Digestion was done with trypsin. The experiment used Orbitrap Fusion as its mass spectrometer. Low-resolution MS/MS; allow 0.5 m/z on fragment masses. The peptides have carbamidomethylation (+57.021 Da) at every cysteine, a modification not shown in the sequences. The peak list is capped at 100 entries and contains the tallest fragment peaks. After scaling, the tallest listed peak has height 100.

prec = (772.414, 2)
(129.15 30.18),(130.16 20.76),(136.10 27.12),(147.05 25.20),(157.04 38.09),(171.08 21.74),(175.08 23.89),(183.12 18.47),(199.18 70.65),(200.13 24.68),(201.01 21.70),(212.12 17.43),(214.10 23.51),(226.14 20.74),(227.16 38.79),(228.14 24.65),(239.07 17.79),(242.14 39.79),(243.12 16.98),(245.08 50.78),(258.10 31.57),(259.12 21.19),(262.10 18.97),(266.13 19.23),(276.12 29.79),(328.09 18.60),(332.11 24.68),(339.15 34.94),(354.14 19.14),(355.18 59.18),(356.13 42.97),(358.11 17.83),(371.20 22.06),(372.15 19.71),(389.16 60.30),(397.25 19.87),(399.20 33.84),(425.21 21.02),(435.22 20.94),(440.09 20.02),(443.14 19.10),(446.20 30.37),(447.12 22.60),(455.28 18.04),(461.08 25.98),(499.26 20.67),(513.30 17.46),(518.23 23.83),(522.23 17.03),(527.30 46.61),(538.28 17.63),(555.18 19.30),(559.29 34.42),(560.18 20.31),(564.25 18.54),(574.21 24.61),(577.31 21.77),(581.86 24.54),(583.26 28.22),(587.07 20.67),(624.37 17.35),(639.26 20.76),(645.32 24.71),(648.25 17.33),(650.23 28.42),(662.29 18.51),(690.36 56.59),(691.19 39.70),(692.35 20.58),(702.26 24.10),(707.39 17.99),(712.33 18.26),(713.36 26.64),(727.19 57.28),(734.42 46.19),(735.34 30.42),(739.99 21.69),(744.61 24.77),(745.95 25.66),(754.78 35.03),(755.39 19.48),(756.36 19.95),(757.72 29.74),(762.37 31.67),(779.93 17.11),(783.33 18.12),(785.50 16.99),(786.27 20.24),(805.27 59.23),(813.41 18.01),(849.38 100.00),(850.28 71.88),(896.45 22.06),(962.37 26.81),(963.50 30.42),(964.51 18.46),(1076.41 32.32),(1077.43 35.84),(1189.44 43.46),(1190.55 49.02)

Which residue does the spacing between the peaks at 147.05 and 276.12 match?
Gap 129.07: glutamate (E), residue mass 129.04.

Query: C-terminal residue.
Lysine [K].

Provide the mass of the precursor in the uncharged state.
Computed: 1542.813 Da. Method: (m/z − 1.00728) × 2.

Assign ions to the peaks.
849.38 [y7+]; 199.18 [a2+]; 389.16 [y3+]; 355.18 [b3+]; 1189.44 [y10+]; 227.16 [b2+]; 1076.41 [y9+]; 762.37 [y6+]; 129.15 [y1-H2O+]; 276.12 [y2+]; 962.37 [y8+]; 147.05 [y1+]; 518.23 [y4+]; 371.20 [y3-H2O+]; 425.21 [y7++]; 564.25 [b5-H2O+]

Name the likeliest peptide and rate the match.
LLQLNISDEELEK
Posterior probability: 0.99

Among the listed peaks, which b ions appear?
b2 and b3.